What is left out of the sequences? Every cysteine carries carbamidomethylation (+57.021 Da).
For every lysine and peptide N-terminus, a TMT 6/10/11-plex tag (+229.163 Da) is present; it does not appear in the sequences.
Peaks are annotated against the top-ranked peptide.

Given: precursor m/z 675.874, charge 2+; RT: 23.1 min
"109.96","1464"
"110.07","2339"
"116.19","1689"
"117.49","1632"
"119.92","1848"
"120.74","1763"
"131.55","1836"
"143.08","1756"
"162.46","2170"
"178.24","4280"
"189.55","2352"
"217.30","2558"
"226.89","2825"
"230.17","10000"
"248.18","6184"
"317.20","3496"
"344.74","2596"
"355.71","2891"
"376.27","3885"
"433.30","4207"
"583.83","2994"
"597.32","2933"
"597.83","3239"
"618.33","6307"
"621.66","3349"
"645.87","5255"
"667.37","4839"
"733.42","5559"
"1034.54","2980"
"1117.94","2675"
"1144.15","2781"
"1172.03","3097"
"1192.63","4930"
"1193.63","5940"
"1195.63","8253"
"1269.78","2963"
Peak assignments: 110.07: immonium H; 230.17: tag ion; 317.20: b1; 376.27: y1; 433.30: y2; 618.33: b4; 733.42: y4; 1034.54: y7
Sequences that fit: {"SVSDHYGK": "highly likely, 95%"}
Mods: only the fixed ones | Elemental formula: C54[13C]8H97N13[15N]2O18 | Cleavages seen: 4 of 7 | From protein: EGF-like domain-containing protein (LRP2, A0ABI8A380) | Taxon: Felis catus | Measured neutral mass: 1349.733 Da | Order taken from the database: V2-D4, H5-Y6

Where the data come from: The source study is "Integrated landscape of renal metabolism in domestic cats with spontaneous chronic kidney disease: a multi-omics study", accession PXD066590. The biological source of the sample is Felis catus. Sample details: material: kidney cortex. For digestion, trypsin was used. The experiment used Orbitrap Fusion Lumos as its mass spectrometer.